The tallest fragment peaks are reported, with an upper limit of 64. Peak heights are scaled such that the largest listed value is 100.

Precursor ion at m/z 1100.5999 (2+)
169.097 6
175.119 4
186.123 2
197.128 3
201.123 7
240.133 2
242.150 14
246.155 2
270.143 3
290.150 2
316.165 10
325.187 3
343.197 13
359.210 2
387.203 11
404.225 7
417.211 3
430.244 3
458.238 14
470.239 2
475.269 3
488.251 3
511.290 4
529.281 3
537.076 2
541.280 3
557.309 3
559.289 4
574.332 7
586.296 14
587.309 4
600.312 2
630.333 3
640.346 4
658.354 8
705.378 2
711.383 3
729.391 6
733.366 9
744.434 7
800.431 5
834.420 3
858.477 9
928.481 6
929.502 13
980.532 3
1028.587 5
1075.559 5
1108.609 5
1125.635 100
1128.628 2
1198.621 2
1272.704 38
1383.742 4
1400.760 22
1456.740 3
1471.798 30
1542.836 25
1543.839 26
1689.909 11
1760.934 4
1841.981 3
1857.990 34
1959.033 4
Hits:
- AAVTPAFAAQFPGLNGLGLSAAR | 0.99
Chemical formula: C100H158N28O28 | Precursor mass error: +2.4 ppm | Intensity explained: 88% | Bonds covered: 16 of 22 | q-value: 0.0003 | Precursor neutral mass: 2199.185 Da
Annotation:
169.097 internal PA
175.119 y1
201.123 internal VT
242.150 b3
246.155 y2
270.143 internal TPA
290.150 internal AFA
316.165 internal PAF
325.187 b4-H2O
343.197 b4
387.203 y4-NH3
404.225 y4
417.211 internal TPAF
458.238 internal PAFAA
511.290 b6
557.309 y6-NH3
574.332 y6
586.296 internal PAFAAQ
640.346 b7-H2O
658.354 b7
711.383 b8-H2O
729.391 b8
744.434 y8
800.431 b9
858.477 y9
928.481 b10
929.502 y19²⁺
1028.587 y11
1075.559 b11
1108.609 y12-NH3
1125.635 y12
1272.704 y13
1383.742 y14-NH3
1400.760 y14
1456.740 b15
1471.798 y15
1542.836 y16
1543.839 y16 13C
1689.909 y17
1760.934 y18
1857.990 y19
1959.033 y20

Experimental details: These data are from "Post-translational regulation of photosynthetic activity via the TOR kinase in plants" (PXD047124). Species of origin: Nicotiana benthamiana. Recorded for this sample: material: leaf. The digesting enzyme was trypsin. MS instrument: Q Exactive | fragmentation: HCD.